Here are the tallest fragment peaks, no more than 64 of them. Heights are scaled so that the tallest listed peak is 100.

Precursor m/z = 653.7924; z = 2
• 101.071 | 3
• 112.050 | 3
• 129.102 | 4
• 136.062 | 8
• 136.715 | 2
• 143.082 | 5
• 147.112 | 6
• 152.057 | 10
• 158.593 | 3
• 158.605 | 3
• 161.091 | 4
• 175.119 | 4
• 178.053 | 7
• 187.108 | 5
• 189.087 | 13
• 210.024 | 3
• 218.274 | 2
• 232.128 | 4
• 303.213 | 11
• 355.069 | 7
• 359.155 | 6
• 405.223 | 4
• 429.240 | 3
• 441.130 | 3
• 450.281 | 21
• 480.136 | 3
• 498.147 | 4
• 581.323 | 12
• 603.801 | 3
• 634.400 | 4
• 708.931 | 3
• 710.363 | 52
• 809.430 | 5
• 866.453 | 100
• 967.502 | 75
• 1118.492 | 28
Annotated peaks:
  147.112 y1
  303.213 y2
  450.281 y3
  581.323 y4
  710.363 y5
  809.430 y6
  405.223 y6++
  866.453 y7
  967.502 y8
  1118.492 y9
  189.087 b2
  441.130 b4
  498.147 b5
  129.102 y1-H2O
  480.136 b5-H2O
  161.091 a2
First choice: STC(+47.98)TGVEMFRK
Probability correct: 0.90
Mods: trioxidation on C3; Molecular formula: C52H87N15O20S2; Theoretical neutral mass: 1305.5693 Da; Explained intensity: 80%; Bonds covered: 9 of 10; Protein match: Elongation factor Tu (tufA, P0A6N3); Species: Escherichia coli

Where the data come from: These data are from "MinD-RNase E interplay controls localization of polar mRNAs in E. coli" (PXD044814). Source organism: Escherichia coli. The study asks which proteins localize E. coli mRNAs to the cell poles. Polar transcripts tagged with MS2 binding sites, or an untagged binding-site control, were expressed in a minicell-producing strain. Proteins bound to MS2-GFP were pulled down from purified minicells with anti-GFP and identified by LC-MS/MS. The sample: strain: chi1488 (minicell-producing); material: minicells (cell poles); extract: anti-GFP pull-down of MS2-GFP-bound RNA, on-bead tryptic digest. Protein digestion was performed with trypsin. Note that the instrument was Q Exactive Plus. Note that fragments of known charge are reported as if singly charged.